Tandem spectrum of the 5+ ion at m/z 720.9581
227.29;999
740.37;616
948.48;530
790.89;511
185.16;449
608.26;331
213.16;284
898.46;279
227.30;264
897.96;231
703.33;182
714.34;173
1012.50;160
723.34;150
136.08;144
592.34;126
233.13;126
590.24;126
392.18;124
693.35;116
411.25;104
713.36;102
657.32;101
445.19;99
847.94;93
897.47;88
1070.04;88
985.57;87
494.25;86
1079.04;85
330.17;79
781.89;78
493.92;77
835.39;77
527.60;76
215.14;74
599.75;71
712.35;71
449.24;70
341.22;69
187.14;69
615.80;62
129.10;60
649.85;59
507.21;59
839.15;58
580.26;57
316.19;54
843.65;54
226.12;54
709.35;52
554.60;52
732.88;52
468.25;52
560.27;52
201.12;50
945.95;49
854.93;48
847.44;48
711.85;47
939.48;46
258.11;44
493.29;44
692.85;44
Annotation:
m/z 411.25: y3
m/z 712.35: y5
m/z 897.47: y7
m/z 449.24: y7++
m/z 1012.50: y8
m/z 740.37: y12++
m/z 493.92: y12+++
m/z 790.89: y13++
m/z 527.60: y13+++
m/z 847.44: y14++
m/z 897.96: y15++
m/z 948.48: y16++
m/z 213.16: b2
m/z 341.22: b3
m/z 615.80: b11++
m/z 723.34: b13++
m/z 781.89: y13-H2O++
m/z 939.48: y16-H2O++
m/z 1070.04: y18-NH3++
m/z 657.32: b12-H2O++
m/z 714.34: b13-H2O++
m/z 185.16: a2
m/z 187.14: int TI-CO
m/z 215.14: int TI
m/z 226.12: int PQ
m/z 258.11: int QE
m/z 316.19: int TTI
m/z 468.25: int PQEI
m/z 136.08: imm. Y
m/z 494.25: y12+++ isotope
m/z 847.94: y14++ isotope
m/z 898.46: y15++ isotope
Suggested sequence: IVQTYHVNM[Oxidation]AGTNPYTTITPQEIN[Deamidated]GKWDHVR
Est. probability: 85%
Alternatives: anything else (15%)
Theoretical neutral mass: 3599.7467 Da | Precursor error: +2.1 ppm | Share of listed intensity explained: 57% | Taxon: Homo sapiens | Neutral mass: 3599.754 Da

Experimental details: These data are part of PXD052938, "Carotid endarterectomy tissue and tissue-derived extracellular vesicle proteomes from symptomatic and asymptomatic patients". Source organism: Homo sapiens. The digest was prepared with trypsin. Acquired on Orbitrap Exploris 480 with HCD.